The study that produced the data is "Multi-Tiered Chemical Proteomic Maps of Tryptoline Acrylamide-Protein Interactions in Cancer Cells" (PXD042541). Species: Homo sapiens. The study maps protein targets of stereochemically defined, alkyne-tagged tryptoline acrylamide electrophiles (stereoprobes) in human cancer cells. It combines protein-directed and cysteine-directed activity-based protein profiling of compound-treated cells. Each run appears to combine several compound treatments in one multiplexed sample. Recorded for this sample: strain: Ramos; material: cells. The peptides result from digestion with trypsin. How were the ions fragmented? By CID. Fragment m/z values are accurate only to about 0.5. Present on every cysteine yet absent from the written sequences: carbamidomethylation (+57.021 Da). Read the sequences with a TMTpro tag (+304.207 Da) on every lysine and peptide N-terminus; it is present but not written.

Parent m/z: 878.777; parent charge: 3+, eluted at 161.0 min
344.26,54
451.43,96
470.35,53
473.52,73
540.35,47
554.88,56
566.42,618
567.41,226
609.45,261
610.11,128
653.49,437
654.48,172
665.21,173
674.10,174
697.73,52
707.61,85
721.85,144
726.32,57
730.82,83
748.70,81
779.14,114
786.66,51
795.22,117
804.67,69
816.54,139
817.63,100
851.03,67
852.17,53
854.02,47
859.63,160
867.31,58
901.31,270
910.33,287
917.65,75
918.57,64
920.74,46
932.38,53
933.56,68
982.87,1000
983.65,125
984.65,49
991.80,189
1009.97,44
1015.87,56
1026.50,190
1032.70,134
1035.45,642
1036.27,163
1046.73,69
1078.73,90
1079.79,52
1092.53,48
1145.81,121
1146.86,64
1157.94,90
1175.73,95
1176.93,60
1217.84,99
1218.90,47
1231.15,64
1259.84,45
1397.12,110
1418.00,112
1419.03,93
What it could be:
* LCEPEVLNSLEETYSPFFR (99%)
PTMs: only the fixed ones | Theoretical neutral mass: 2633.3008 Da | Share of listed intensity explained: 64% | Bonds covered: 13 of 18 | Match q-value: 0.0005 | Taxon: Homo sapiens
Peaks accounted for:
y4 566.42
y5 653.49
y6 816.54
y7 917.65
y8 1046.73
y9 1175.73
b3 707.61
b4 804.67
b5 933.56
b6 1032.70
b7 1145.81
b8 1259.84
b9^2+ 674.10
b10^2+ 730.82
b11^2+ 795.22
b12^2+ 859.63
b13^2+ 910.33
b14^2+ 991.80
b15^2+ 1035.45
y3-18 451.43
b9-18^2+ 665.21
b13-18^2+ 901.31
b14-18^2+ 982.87
y4 13C 567.41
y5 13C 654.48
b7 13C 1146.86